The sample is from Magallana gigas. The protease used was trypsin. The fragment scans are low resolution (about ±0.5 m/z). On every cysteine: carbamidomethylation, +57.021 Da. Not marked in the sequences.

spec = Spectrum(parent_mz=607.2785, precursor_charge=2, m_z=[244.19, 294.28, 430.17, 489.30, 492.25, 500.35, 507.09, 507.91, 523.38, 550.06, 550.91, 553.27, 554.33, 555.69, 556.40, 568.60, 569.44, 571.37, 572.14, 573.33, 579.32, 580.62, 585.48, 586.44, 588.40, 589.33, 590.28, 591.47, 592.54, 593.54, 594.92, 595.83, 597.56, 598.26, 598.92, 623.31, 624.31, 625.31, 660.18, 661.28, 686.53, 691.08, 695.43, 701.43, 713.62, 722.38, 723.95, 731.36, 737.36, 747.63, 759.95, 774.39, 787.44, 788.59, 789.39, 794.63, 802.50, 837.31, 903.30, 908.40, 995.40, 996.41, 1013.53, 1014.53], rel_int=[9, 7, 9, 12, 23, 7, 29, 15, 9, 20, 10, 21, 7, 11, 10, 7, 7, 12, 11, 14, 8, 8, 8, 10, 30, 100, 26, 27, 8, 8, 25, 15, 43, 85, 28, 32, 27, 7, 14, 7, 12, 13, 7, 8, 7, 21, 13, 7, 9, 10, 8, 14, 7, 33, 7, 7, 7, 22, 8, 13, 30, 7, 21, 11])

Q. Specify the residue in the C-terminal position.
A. Arginine, i.e. R.

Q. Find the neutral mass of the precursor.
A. Using (m/z − 1.00728) × 2, the mass is 1212.542 Da.

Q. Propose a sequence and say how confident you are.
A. AFSADVMDTTR
Reliability: 0.99

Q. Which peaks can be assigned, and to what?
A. {"623.31": "y(5)", "908.40": "y(8)", "995.40": "y(9)", "573.33": "b(6)-H2O", "492.25": "y(4) or b(5)", "722.38": "y(6) or b(7)", "837.31": "y(7) or b(8)", "598.26": "p-H2O^2", "996.41": "y(9) isotope"}

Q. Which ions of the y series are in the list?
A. y5, y8 and y9.

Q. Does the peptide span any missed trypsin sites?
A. No site was missed.

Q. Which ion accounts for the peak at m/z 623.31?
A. At m/z 623.31 the ion is y(5), which denotes the last 5 residues (MDTTR), charge 1+.